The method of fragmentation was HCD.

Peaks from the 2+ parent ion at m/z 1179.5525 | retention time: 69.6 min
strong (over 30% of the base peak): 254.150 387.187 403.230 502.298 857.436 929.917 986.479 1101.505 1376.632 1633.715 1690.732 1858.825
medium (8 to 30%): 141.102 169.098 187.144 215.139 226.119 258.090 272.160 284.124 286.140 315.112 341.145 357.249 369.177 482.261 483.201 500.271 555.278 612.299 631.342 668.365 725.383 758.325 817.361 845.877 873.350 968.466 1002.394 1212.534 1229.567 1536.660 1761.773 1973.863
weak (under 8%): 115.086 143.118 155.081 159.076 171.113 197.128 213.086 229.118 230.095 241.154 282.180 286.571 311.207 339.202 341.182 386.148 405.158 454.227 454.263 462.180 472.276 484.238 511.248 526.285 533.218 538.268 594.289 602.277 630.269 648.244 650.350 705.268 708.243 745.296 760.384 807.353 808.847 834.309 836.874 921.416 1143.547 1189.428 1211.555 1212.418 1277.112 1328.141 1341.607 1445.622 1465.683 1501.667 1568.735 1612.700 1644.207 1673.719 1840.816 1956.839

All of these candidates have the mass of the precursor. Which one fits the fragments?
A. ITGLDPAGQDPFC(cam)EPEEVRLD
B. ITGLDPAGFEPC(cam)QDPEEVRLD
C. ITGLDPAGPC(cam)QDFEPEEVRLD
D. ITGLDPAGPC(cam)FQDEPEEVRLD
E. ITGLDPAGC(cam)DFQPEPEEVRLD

D: ITGLDPAGPC(cam)FQDEPEEVRLD.

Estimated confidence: 0.99
Labelled peaks: 141.102 (PA-CO internal), 143.118 (GL-CO internal), 155.081 (GP internal), 159.076 (TG internal), 169.098 (PA internal), 171.113 (GL internal), 187.144 (a2), 197.128 (b2-H2O), 213.086 (DP internal), 215.139 (b2), 226.119 (PAG internal), 229.118 (y2-H2O), 230.095 (PC(cam)-CO internal), 254.150 (b3-H2O), 258.090 (PC(cam) internal), 272.160 (b3), 284.124 (DPA internal), 286.140 (GLD internal), 315.112 (GPC(cam) internal), 341.145 (DPAG internal), 386.148 (AGPC(cam) internal), 387.187 (TGLD internal), 403.230 (y3), 405.158 (PC(cam)F internal), 462.180 (GPC(cam)F internal), 472.276 (a5), 482.261 (b5-H2O), 483.201 (PAGPC(cam) internal), 500.271 (b5), 502.298 (y4), 533.218 (PC(cam)FQ internal), 630.269 (PAGPC(cam)F internal), 631.342 (y5), 648.244 (PC(cam)FQD internal), 650.350 (b7-H2O), 668.365 (b7), 725.383 (b8), 760.384 (y6), 808.847 (y13-NH3^2+), 817.361 (y13^2+), 836.874 (y14-H2O^2+), 845.877 (y14^2+), 857.436 (y7), 929.917 (y16^2+), 968.466 (y8-H2O), 986.479 (y8), 1101.505 (y9), 1211.555 (y10-H2O), 1212.534 (y10-NH3), 1229.567 (y10), 1376.632 (y11), 1501.667 (b14), 1536.660 (y12), 1633.715 (y13), 1673.719 (y14-NH3), 1690.732 (y14), 1761.773 (y15), 1840.816 (y16-H2O), 1858.825 (y16), 1956.839 (y17-NH3), 1973.863 (y17)